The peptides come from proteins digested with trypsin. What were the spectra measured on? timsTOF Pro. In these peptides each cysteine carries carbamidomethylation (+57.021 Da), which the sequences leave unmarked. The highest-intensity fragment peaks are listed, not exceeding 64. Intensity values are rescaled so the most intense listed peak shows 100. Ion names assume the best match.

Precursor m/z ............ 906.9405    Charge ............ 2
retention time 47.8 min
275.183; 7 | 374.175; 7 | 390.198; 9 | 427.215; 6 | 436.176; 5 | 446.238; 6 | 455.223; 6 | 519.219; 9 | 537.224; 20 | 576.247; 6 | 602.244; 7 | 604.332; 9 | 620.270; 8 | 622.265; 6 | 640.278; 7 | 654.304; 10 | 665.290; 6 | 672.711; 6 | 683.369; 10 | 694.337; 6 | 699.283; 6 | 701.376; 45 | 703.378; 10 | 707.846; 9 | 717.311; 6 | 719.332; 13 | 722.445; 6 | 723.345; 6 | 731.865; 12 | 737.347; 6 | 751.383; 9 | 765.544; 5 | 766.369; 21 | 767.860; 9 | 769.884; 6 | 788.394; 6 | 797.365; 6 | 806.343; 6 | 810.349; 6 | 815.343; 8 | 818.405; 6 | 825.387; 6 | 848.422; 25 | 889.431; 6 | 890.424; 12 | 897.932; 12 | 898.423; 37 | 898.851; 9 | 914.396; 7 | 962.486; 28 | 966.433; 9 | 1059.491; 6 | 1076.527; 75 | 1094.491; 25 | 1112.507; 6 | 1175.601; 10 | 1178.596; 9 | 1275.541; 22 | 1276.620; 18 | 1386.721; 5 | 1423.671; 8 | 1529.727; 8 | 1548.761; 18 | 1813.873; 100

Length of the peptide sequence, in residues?
The peptide has 16 residues.

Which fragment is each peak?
[(390.20, "y3"), (604.33, "y5"), (701.38, "y6"), (962.49, "y8"), (1076.53, "y9"), (1175.60, "y10"), (1548.76, "y14"), (537.22, "b5"), (737.35, "b7"), (1112.51, "b10"), (1423.67, "b13"), (683.37, "y6-H2O"), (1059.49, "y9-NH3"), (1386.72, "y12-H2O"), (694.34, "y12-NH3 2+"), (766.37, "y14-NH3 2+"), (519.22, "b5-H2O"), (620.27, "b6-H2O"), (719.33, "b7-H2O"), (1094.49, "b10-H2O"), (897.93, "precursor-H2O 2+"), (898.42, "precursor-NH3 2+"), (427.22, "int(PTLD)")]

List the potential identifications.
1) TYSGQTVNNFPTLDQK: secure, 99%